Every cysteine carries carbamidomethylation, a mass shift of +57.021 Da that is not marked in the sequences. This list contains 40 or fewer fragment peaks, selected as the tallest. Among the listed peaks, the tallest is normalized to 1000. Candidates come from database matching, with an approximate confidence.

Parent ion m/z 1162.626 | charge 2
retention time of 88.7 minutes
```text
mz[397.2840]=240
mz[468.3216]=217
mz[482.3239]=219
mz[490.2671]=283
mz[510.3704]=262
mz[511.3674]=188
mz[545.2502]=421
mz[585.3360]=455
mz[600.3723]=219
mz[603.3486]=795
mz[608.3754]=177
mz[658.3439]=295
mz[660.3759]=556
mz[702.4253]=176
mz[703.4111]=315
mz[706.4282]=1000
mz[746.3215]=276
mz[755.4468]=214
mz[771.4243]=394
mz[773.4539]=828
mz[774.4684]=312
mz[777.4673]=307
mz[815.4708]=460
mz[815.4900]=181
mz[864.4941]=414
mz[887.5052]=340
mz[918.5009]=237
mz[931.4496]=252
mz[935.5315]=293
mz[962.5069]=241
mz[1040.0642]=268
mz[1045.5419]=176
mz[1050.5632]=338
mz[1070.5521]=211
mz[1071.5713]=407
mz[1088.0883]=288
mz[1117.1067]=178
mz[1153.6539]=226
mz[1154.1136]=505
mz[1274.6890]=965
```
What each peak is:
* 706.4282 = y7
* 777.4673 = y8
* 864.4941 = y9
* 935.5315 = y10
* 1274.6890 = y13
* 1070.5521 = y21²⁺
* 490.2671 = b5
* 603.3486 = b6
* 660.3759 = b7
* 773.4539 = b8
* 887.5052 = b9
* 1050.5632 = b10
* 1040.0642 = b20²⁺
* 585.3360 = b6-H2O
* 755.4468 = b8-H2O
* 1088.0883 = b21-NH3²⁺
* 1154.1136 = precursor-NH3²⁺
* 397.2840 = LILG internal
Peptide call: LAAFSLGINYPNQASAPHLILGG, 99%
PTMs: none
Molecular formula: C107H166N28O30
Explained intensity: 59%
Bonds covered: 12 of 22
Specificity: one end was not made by the enzyme
Order taken from the database: L1-A2, A3-S5, P11-Q13, P17-I20, L21-G23

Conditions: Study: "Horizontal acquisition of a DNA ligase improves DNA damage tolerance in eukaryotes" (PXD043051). Biological source: Adineta vaga. Sample conditions: material: whole animal soluble protein extract. The digestion used trypsin. Spectrometer: timsTOF Pro.